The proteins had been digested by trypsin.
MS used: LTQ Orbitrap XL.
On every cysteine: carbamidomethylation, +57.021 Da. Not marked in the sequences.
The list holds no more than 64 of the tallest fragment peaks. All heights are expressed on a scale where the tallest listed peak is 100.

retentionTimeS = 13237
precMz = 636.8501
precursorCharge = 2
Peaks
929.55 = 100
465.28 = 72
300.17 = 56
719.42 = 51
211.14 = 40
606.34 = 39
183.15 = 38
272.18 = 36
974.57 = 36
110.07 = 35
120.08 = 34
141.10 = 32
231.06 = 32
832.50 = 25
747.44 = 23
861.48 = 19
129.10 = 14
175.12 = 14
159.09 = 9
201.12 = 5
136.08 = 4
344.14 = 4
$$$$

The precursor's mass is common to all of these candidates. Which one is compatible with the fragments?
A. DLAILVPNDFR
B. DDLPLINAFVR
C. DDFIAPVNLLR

B, which is DDLPLINAFVR.

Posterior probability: 99%
Peak identities: immonium F (120.08), y(1) (175.12), int LP-CO (183.15), int LP (211.14), b(2) (231.06), b(3) (344.14), y(8)²⁺ (465.28), y(5) (606.34), y(6) (719.42), y(7) (832.50), y(8) (929.55)